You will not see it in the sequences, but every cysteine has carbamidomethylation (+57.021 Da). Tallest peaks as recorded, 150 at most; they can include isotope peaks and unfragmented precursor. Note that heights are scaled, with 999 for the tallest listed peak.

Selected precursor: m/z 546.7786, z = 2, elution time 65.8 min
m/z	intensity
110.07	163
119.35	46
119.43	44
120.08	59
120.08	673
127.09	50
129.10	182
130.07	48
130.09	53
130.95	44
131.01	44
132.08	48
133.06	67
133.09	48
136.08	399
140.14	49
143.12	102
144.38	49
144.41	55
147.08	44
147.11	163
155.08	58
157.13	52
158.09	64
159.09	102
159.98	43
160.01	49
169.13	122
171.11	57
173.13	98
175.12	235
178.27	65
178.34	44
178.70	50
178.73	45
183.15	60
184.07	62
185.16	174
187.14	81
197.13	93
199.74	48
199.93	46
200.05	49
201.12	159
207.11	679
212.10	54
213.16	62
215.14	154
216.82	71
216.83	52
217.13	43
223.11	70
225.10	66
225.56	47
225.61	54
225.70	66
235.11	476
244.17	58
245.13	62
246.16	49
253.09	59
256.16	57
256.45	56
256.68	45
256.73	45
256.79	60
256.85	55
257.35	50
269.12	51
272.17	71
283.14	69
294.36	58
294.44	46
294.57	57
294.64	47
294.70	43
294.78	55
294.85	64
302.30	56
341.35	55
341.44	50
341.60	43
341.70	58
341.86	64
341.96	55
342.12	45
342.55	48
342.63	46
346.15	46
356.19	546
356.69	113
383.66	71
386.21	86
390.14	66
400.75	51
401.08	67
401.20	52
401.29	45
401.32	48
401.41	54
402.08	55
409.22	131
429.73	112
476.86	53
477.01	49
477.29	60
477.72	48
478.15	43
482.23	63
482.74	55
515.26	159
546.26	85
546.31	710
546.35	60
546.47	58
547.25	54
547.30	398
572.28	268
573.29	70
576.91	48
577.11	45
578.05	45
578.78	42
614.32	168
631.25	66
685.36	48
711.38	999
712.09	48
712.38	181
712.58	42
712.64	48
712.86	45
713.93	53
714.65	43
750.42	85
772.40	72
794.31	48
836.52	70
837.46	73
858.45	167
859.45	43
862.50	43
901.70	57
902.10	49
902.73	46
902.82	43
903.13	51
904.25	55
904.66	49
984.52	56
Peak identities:
y1 +R: 175.12
y2 +P: 272.17
y3 +N: 386.21
y4 +E: 515.26
y5 +V: 614.32
y6 +P: 711.38
y6^2+: 356.19
y7 +F: 858.45
y7^2+: 429.73
b2 +SF: 235.11
y1-17: 158.09
a2: 207.11
int(PV-28): 169.13
int(PV): 197.13
int(NP): 212.10
int(FP-28): 217.13
int(FP): 245.13
immonium F: 120.08
y6^2+ M+1: 356.69
y6 M+1: 712.38
y7 M+1: 859.45
Sequence: SFFPVENPR, 0.99
Chemical formula: C51H73N13O14; Precursor error: +2.4 ppm; Intensity explained: 35%; Protein: 2-hydroxyacyl-CoA lyase (A0A0F7SU98); Residues: 404-412; Species: Phaffia rhodozyma

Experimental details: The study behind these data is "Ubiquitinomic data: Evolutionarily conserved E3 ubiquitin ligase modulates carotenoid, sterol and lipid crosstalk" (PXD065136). Sample from Phaffia rhodozyma. Sample conditions: strain: CBS 6938; material: cells; time: 12 h culture; extract: K-ε-GG ubiquitin remnant peptide enrichment. The peptides come from proteins digested with trypsin. Note that the data were acquired on Q Exactive HF-X with HCD fragmentation.